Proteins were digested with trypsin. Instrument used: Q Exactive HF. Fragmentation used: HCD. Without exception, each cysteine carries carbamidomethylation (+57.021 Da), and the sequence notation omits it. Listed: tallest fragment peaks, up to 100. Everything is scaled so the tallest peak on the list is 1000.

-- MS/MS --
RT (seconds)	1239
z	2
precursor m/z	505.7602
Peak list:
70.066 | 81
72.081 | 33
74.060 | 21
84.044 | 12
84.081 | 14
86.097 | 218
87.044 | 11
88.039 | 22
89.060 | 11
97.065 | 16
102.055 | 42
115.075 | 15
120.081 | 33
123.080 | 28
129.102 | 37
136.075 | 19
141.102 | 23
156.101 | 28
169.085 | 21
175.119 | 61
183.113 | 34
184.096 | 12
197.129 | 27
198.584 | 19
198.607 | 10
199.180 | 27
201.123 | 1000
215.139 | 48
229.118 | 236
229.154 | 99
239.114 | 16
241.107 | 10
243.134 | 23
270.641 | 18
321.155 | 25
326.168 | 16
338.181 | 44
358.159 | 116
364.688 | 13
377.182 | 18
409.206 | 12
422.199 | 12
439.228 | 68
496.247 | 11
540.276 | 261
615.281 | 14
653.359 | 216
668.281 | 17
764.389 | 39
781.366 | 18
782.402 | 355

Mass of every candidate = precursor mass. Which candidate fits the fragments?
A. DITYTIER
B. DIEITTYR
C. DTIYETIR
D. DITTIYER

Choose B, DIEITTYR. Matching the b and y ions to the spectrum gives 3 for A, 9 for B, 1 for C and 3 for D.

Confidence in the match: 99%
Annotation:
* 201.123 = a(2)
* 782.402 = y(6)
* 540.276 = y(4)
* 229.118 = b(2)
* 86.097 = immonium L/I
* 653.359 = y(5)
* 358.159 = b(3)
* 439.228 = y(3)
* 175.119 = y(1)
* 215.139 = int IT
* 338.181 = y(2)
* 102.055 = immonium E
* 764.389 = y(6)-H2O
* 197.129 = int IT-H2O
* 321.155 = y(2)-NH3
* 243.134 = int IE
* 88.039 = a(1)
* 74.060 = immonium T
* 136.075 = immonium Y
* 270.641 = y(4)^2
* 84.044 = immonium E-H2O
* 422.199 = y(3)-NH3